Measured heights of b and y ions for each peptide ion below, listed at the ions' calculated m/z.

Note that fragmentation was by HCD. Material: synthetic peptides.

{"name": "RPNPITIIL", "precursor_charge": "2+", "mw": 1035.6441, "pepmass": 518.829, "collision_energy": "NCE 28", "mz": [132.102,245.186,254.161,289.674,340.198,358.270,368.204,396.740,453.282,578.341,679.389,792.473,905.557], "intensity": [10,19,1,2,10,1,1,3,2,4,25,100,21], "assignment": ["y1","y2","b2","b5²⁺","b6²⁺","y3","b3","b7²⁺","b8²⁺","b5","b6","b7","b8"]}

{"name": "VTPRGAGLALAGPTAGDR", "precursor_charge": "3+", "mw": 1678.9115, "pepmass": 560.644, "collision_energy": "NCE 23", "mz": [175.119,201.123,260.130,290.146,308.656,337.167,347.167,372.685,376.724,412.243,418.204,429.227,454.277,464.746,468.785,504.303,511.299,519.252,532.814,581.341,582.336,616.305,631.864,639.357,673.326,740.405,744.363,752.441,790.929,823.478,857.448,928.485,936.562,1007.600,1064.621], "intensity": [2,7,1,1,42,17,7,10,2,24,6,8,1,2,40,25,1,6,16,1,1,62,1,1,100,15,52,9,1,49,8,1,17,12,14], "assignment": ["y1","b2","y5²⁺","y2","y6²⁺","y7²⁺","y3","y8²⁺","b8²⁺","b9²⁺","y4","y9²⁺","b4","y10²⁺","b10²⁺","b11²⁺","b5","y5","b12²⁺","b13²⁺","b6","y6","b14²⁺","b7","y7","y16²⁺","y8","b8","y17²⁺","b9","y9","y10","b10","b11","b12"]}

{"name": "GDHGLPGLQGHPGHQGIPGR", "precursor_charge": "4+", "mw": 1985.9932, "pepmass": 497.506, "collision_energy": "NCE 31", "mz": [165.100,175.119,232.140,289.140,310.115,314.182,317.651,329.193,352.521,367.136,371.528,374.193,382.712,408.535,411.222,414.215,438.222,442.277,451.909,454.222,459.749,466.733,480.220,496.908,499.299,503.267,515.915,528.278,535.262,553.610,556.789,577.273,612.299,620.818,627.357,634.294,677.360,680.829,705.871,747.378,754.397,764.416,773.369,821.438,875.437,918.490,932.458,1069.517], "intensity": [22,9,5,1,15,4,5,100,4,20,1,9,17,7,4,4,1,6,1,5,67,1,47,11,48,37,23,9,6,1,27,1,39,19,17,40,6,15,11,16,9,4,7,7,3,31,5,2], "assignment": ["y3²⁺","y1","y2","b6²⁺","b3","y6²⁺","b7²⁺","y3","y10³⁺","b4","y11³⁺","b8²⁺","y7²⁺","b13³⁺","y8²⁺","y12³⁺","b9²⁺","y4","y13³⁺","b14³⁺","y9²⁺","b10²⁺","b5","b15³⁺","y5","y15³⁺","b16³⁺","y10²⁺","b11²⁺","b17³⁺","y11²⁺","b6","b13²⁺","y12²⁺","y6","b7","y13²⁺","b14²⁺","y14²⁺","b8","y15²⁺","y7","b16²⁺","y8","b9","y9","b10","b11"]}

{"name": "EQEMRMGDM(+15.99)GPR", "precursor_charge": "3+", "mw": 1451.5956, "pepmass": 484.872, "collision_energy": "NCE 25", "mz": [175.119,238.618,258.108,272.172,296.131,324.642,329.193,390.162,468.213,476.229,533.733,591.255,598.254,648.277,662.284,779.317], "intensity": [3,3,4,3,3,1,14,4,51,15,62,7,100,13,4,6], "assignment": ["y1","y4²⁺","b2","y2","y5²⁺","y6²⁺","y3","y7²⁺","y8²⁺","y4","y9²⁺","y5","y10²⁺","y6","y11²⁺","y7"]}

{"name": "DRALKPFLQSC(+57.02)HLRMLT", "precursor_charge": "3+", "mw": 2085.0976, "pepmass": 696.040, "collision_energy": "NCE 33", "mz": [120.066,233.150,343.172,385.721,414.740,456.257,465.736,471.282,509.252,520.291,584.352,629.823,633.375,727.372,751.884,770.434,783.914,828.473,927.485,930.465,1017.497,1145.555,1258.640], "intensity": [87,17,14,17,30,100,20,34,22,45,87,16,43,16,19,56,21,19,19,39,97,57,13], "assignment": ["y1","y2","b3","y6²⁺","b7²⁺","b4","y7²⁺","b8²⁺","y8²⁺","y4","b5","y10²⁺","y5","b12²⁺","y12²⁺","y6","b13²⁺","b7","b15²⁺","y7","y8","y9","y10"]}

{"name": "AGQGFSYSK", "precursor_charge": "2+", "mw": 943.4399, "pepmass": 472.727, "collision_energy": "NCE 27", "mz": [129.066,147.113,234.145,257.124,397.208,408.698,484.240,631.309,688.330,816.389,873.410], "intensity": [33,30,25,14,21,8,29,23,100,9,22], "assignment": ["b2","y1","y2","b3","y3","y7²⁺","y4","y5","y6","y7","y8"]}

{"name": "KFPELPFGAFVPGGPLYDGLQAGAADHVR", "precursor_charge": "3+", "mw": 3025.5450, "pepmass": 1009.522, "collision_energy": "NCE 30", "mz": [175.119,274.187,276.171,411.246,462.736,494.269,526.273,547.789,567.803,597.310,605.302,615.350,617.337,668.347,686.834,722.885,725.369,791.902,796.406,820.413,827.953,897.450,909.485,916.493,924.465,946.984,987.530,1037.549,1094.570,1134.598,1206.608,1209.597,1233.667,1372.660,1444.762,1582.797,1793.893], "intensity": [17,5,8,40,4,8,9,11,4,16,4,22,4,11,8,7,57,16,58,8,3,100,4,5,55,8,18,7,39,23,16,39,70,22,17,6,25], "assignment": ["y1","y2","b2","y3","y9²⁺","b9²⁺","y4","y11²⁺","b10²⁺","y5","y12²⁺","b5","b11²⁺","y6","y13²⁺","b14²⁺","y7","y15²⁺","y8","y16²⁺","b16²⁺","y18²⁺","b17²⁺","b8","y9","y19²⁺","b9","y10","y11","b10","y24²⁺","y12","b11","y13","b14","y15","y18"]}

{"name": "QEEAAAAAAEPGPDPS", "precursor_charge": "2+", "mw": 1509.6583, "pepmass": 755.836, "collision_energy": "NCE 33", "mz": [203.103,258.108,318.130,387.151,415.182,458.188,472.204,529.225,569.257,600.262,671.299,698.299,742.337], "intensity": [77,9,7,10,9,6,13,8,100,8,10,5,8], "assignment": ["y2","b2","y3","b3","y4","b4","y5","b5","y6","b6","b7","y7","b8"]}